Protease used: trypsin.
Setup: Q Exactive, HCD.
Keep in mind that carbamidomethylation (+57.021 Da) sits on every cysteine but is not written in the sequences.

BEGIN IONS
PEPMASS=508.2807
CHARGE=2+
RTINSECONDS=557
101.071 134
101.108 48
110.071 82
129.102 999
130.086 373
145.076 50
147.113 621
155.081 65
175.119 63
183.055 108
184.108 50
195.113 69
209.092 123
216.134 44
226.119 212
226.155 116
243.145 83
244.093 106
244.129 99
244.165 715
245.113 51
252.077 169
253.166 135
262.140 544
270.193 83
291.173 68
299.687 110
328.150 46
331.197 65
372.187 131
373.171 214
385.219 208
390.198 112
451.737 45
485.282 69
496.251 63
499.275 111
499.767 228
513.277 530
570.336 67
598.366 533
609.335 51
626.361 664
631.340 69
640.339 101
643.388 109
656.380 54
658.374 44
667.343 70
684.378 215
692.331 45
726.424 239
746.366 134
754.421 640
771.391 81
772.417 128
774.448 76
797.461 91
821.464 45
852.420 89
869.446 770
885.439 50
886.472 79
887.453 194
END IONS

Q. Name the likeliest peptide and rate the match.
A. IRDQIQDK
Probability: 0.99

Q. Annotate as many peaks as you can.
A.
- immonium Q, 101.07
- immonium K, 101.11
- y(1)-H2O, 129.10
- y(1)-NH3, 130.09
- y(1), 147.11
- int(DQ), 244.09
- y(2)-H2O, 244.13
- y(2)-NH3, 245.11
- b(2)-NH3, 253.17
- y(2), 262.14
- b(2), 270.19
- y(3)-H2O, 372.19
- y(3)-NH3, 373.17
- b(3), 385.22
- y(3), 390.20
- y(7)²⁺, 451.74
- a(4), 485.28
- b(4)-NH3, 496.25
- precursor-H2O²⁺, 499.28
- precursor-NH3²⁺, 499.77
- b(4), 513.28
- a(5), 598.37
- b(5)-NH3, 609.34
- b(5), 626.36
- y(5), 631.34
- a(6), 726.42
- y(6), 746.37
- b(6), 754.42
- b(7)-NH3, 852.42
- b(7), 869.45
- y(7)-NH3, 885.44